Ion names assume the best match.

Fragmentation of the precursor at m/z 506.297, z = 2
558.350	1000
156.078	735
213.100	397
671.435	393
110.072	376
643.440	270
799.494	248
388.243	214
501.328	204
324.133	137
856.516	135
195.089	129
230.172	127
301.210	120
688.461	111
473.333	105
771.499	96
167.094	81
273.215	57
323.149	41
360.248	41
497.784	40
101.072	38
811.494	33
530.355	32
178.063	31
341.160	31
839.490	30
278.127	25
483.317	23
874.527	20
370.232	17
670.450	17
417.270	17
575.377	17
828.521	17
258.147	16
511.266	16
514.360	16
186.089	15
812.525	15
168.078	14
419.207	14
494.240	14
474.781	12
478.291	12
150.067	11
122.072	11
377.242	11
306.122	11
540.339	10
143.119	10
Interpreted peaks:
156.078	y1 +H
213.100	y2 +G
341.160	y3 +Q
511.266	y5 +GL
301.210	b1 +(tmt)-A
388.243	b2 +S
501.328	b3 +L
558.350	b4 +G
671.435	b5 +L
799.494	b6 +Q
856.516	b7 +G
195.089	y2-H2O
323.149	y3-H2O
324.133	y3-NH3
494.240	y5-NH3
370.232	b2-H2O
483.317	b3-H2O
540.339	b4-H2O
839.490	b7-NH3
273.215	a1
360.248	a2
473.333	a3
530.355	a4
643.440	a5
771.499	a6
828.521	a7
497.784	parent-NH3 2+
186.089	QG internal
258.147	SLG internal
101.072	Q immonium
110.072	H immonium
230.172	intact tag
Ranking:
1. (tmt)-ASLGLQGH (0.99)
Modifications: a TMT 6/10/11-plex tag on the N-terminus; Molecular formula: C41[13C]4H75N12[15N]O13; Matched intensity: 91%; Backbone bonds with an ion: 7 of 7; Organism: Desulfitobacterium hafniense; Neutral mass: 1010.579 Da; Cleavage: one end was not made by the enzyme

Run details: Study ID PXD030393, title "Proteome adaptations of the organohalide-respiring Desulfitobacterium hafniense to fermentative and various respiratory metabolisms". Origin (species): Desulfitobacterium hafniense DCB-2. Experimental condition: strain: DCB-2; material: cells; extract: OFF-Gel peptide fraction; fraction: 10. Proteins were subjected to digestion with trypsin. Note that the data were acquired on Orbitrap Fusion Lumos with HCD fragmentation.